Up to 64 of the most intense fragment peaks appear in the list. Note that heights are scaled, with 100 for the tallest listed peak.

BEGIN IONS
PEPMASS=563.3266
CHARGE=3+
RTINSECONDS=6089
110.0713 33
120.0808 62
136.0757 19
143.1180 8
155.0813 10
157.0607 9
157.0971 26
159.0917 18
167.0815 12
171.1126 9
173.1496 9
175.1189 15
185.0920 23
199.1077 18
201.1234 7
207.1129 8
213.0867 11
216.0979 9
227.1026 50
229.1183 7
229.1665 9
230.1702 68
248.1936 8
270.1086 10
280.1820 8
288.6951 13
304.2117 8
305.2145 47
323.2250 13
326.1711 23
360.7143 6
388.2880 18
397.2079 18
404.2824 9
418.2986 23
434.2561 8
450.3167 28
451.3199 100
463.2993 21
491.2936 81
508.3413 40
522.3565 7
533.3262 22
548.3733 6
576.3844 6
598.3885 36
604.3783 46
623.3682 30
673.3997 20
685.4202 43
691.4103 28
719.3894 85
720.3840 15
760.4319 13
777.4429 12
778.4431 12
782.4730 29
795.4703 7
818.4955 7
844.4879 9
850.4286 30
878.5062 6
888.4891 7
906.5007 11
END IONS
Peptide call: (+304.21)-WLSSQPSFK(+304.21)
Confidence: 99%
Modifications: a TMTpro tag on the N-terminus and a TMTpro tag on K9; Formula: C67[13C]14H124N14[15N]4O20; Mass error: -0.6 ppm; Explained intensity: 42%; Bond coverage: 8 of 8; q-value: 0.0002; From protein: Cyclin-T1 (CCNT1, O60563); Residues: 334-342; Measured neutral mass: 1686.958 Da
Explained peaks: 451.3199 [y1], 491.2936 [b1], 120.0808 [immonium F], 305.2145 [cleaved tag], 604.3783 [b2], 685.4202 [y3], 598.3885 [y2], 782.4730 [y4], 691.4103 [b3], 463.2993 [a1], 673.3997 [b3-H2O], 159.0917 [immonium W], 760.4319 [b4-H2O], 778.4431 [b4], 906.5007 [b5], 844.4879 [parent^2], 888.4891 [b5-H2O], 576.3844 [a2], 878.5062 [a5]

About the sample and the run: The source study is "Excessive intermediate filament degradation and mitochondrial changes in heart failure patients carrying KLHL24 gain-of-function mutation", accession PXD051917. The sample was taken from Homo sapiens. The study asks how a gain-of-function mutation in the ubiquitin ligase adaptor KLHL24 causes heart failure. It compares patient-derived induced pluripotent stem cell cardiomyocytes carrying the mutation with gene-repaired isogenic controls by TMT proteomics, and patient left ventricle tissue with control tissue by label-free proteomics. Digested with trypsin. MS/MS on Orbitrap Exploris 480, fragmentation by HCD.